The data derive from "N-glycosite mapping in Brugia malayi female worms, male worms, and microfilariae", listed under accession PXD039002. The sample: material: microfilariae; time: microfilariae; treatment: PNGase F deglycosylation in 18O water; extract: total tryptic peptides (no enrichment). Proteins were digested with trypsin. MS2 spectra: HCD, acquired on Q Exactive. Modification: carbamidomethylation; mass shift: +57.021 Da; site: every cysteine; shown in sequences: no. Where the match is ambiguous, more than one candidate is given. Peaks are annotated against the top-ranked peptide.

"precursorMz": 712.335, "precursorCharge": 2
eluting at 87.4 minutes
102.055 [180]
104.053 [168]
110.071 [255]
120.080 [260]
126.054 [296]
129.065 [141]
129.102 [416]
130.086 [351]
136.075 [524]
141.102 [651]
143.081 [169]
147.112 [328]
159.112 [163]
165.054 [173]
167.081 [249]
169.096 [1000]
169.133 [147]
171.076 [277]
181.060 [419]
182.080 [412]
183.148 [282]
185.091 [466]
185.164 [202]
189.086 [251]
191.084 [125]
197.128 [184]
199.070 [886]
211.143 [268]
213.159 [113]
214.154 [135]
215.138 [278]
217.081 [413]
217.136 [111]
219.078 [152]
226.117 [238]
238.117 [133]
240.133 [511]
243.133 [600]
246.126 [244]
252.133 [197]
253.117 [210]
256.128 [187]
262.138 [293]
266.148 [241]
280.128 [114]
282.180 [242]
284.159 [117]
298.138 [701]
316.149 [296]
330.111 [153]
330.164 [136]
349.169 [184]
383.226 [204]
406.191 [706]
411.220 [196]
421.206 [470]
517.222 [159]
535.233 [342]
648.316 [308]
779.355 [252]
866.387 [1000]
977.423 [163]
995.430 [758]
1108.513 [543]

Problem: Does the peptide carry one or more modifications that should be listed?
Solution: None.

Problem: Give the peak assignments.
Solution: 147.112 (y1), 262.138 (y2), 349.169 (y3), 406.191 (y4), 535.233 (y5), 648.316 (y6), 779.355 (y7), 866.387 (y8), 995.430 (y9), 1108.513 (y10), 217.081 (b2), 316.149 (b3), 129.102 (y1-H2O), 130.086 (y1-NH3), 517.222 (y5-H2O), 977.423 (y9-H2O), 199.070 (b2-H2O), 298.138 (b3-H2O), 411.220 (b4-H2O), 102.055 (a1), 189.086 (a2), 185.164 (int(VL-CO)), 191.084 (int(SM-CO)), 213.159 (int(VL)), 215.138 (int(LE-CO)), 219.078 (int(SM)), 243.133 (int(LE)), 330.164 (int(LES)), 104.053 (immonium M)

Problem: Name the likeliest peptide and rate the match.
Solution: ESVLESMLEGSDK
How sure: 0.99
Runners-up: none close